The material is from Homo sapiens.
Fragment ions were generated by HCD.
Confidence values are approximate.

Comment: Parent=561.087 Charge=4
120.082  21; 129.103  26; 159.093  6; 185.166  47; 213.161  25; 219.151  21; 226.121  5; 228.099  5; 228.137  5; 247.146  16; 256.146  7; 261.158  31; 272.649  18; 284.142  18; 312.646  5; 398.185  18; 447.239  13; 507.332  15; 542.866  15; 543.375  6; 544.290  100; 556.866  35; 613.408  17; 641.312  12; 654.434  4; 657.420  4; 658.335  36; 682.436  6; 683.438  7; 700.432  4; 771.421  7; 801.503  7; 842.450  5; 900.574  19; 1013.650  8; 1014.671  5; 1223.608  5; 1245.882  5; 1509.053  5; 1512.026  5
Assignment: VIKQGKIVFVLSSALNPWNK [99%]
PTMs: none; Chemical formula: C106H173N27O26; Intensity explained: 82%; Organism: Homo sapiens; Precursor neutral mass: 2240.319 Da; Stretches of unproven order: V1-I2, K3-K6, I7-F9, N19-K20
Matched peaks: 120.082 (Imm-F), 129.103 (y1-H2O), 159.093 (Imm-W), 185.166 (a2), 213.161 (b2), 219.151 (int. VF-CO), 228.137 (int. LN), 247.146 (int. VF), 256.146 (int. PW-CO), 261.158 (y2), 272.649 (y4^2), 284.142 (int. PW), 398.185 (int. NPW), 447.239 (y3), 507.332 (b9^2), 544.290 (y4), 556.866 (b10^2), 613.408 (b11^2), 641.312 (y5-NH3), 654.434 (b6), 658.335 (y5), 771.421 (y6), 842.450 (y7), 1013.650 (b9)